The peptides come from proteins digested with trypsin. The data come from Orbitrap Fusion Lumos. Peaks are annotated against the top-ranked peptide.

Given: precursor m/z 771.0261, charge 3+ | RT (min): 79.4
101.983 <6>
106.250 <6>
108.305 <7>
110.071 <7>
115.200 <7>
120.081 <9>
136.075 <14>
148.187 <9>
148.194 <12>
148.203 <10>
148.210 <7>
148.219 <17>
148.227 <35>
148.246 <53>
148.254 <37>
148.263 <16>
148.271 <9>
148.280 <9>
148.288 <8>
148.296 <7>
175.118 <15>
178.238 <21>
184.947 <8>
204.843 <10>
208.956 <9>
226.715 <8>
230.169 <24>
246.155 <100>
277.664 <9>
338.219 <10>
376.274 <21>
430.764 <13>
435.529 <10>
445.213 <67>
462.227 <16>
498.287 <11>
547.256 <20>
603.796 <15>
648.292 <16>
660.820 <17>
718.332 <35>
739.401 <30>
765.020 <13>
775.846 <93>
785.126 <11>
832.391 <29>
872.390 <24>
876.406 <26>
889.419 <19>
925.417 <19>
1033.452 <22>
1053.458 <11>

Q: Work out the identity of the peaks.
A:
175.118 y1+
246.155 y2+
462.227 y4+
648.292 y6+
876.406 y8+
889.419 b6+
445.213 b6++
547.256 b8++
603.796 b9++
660.820 b10++
718.332 b11++
775.846 b12++
832.391 b13++
925.417 b15++
1033.452 b17++
872.390 b6-NH3+
765.020 p-H2O+++
120.081 immonium F
230.169 tag ion

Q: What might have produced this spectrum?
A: [TMT6plex]-GDRSEDFGLNDDLADTDAR
Estimated confidence: very strong, 99%